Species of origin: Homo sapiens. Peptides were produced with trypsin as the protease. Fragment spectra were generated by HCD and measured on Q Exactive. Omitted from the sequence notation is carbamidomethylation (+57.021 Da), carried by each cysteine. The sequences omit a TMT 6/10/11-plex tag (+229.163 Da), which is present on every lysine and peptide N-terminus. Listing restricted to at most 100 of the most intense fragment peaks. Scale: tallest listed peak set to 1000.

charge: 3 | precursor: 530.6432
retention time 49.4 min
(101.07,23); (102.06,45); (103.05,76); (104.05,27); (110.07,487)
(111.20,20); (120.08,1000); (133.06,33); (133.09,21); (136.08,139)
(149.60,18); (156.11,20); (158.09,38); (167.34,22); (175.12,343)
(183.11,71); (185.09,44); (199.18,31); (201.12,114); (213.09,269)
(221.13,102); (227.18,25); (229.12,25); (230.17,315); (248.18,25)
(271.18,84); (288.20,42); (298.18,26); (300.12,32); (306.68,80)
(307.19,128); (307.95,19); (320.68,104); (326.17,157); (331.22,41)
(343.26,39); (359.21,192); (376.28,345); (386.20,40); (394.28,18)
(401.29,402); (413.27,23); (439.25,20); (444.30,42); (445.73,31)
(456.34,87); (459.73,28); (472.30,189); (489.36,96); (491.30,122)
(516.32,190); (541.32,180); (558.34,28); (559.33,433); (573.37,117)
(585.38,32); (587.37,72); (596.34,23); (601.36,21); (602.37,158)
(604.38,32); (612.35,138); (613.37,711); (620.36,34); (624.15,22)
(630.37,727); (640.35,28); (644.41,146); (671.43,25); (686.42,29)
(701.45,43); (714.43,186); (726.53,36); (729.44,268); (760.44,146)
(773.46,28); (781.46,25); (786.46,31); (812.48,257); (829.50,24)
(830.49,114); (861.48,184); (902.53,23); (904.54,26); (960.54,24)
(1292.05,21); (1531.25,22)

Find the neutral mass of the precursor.
1588.908 Da, the result of (m/z minus 1.00728) times 3.

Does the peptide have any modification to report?
None.

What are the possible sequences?
ELSAVTFPDIIR (0.99)

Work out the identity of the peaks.
102.06 = imm(E) | 120.08 = imm(F) | 158.09 = y1-NH3 | 175.12 = y1 | 183.11 = internal LS-H2O | 185.09 = internal PD-CO | 199.18 = internal II-CO | 201.12 = internal LS | 213.09 = internal PD | 227.18 = internal II | 229.12 = internal DI | 230.17 = intact tag | 271.18 = y2-NH3 | 288.20 = y2 | 307.19 = y5²⁺ | 326.17 = internal PDI | 331.22 = a1 | 359.21 = b1 | 401.29 = y3 | 439.25 = internal PDII | 444.30 = a2 | 472.30 = b2 | 516.32 = y4 | 541.32 = b3-H2O | 559.33 = b3 | 602.37 = a4 | 612.35 = b4-H2O | 613.37 = y5 | 630.37 = b4 | 729.44 = b5 | 760.44 = y6 | 812.48 = b6-H2O | 830.49 = b6 | 861.48 = y7

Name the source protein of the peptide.
Signal transducer and activator of transcription 1-alpha/beta (STAT1, P42224), residues 638 to 649.

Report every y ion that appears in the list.
y1, y2, y3, y4, y5, y6 and y7.